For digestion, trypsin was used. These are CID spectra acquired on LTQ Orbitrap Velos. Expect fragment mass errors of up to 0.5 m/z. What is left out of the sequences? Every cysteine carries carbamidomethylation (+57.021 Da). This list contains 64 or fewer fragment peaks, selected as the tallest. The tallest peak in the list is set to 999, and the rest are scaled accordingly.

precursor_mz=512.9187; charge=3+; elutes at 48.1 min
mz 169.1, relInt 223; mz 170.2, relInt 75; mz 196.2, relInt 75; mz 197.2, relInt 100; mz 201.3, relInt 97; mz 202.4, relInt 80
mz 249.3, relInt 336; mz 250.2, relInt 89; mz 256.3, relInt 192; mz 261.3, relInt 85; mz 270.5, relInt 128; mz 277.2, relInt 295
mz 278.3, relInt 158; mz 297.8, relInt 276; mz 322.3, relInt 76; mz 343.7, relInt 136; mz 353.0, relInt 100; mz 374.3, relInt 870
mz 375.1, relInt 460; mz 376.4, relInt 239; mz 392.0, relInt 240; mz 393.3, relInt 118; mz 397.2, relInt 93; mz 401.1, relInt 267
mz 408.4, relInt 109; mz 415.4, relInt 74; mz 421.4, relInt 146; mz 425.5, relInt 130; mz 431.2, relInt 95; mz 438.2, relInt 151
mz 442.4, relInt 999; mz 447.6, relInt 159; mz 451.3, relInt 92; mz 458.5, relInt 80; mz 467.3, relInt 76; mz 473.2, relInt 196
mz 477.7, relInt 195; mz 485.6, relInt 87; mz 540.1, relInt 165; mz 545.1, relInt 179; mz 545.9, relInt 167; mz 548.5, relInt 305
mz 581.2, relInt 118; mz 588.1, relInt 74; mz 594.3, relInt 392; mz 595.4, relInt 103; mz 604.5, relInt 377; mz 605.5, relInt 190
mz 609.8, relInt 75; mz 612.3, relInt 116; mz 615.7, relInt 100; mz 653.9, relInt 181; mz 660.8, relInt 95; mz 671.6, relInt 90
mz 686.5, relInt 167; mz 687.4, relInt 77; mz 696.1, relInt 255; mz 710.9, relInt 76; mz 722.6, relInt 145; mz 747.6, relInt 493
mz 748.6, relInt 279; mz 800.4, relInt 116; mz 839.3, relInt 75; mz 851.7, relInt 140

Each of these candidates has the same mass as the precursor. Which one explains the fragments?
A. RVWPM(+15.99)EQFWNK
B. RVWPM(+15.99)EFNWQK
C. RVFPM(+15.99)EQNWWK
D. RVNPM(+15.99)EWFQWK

Candidate A.

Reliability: 99%
Peak labels:
m/z 256.3: b2
m/z 261.3: y2
m/z 270.5: b4++
m/z 343.7: b5++
m/z 408.4: b6++
m/z 442.4: b3
m/z 548.5: y8++
m/z 594.3: y4
m/z 595.4: y4 isotope
m/z 686.5: b5
m/z 687.4: b5 isotope
m/z 696.1: b10++
m/z 722.6: y5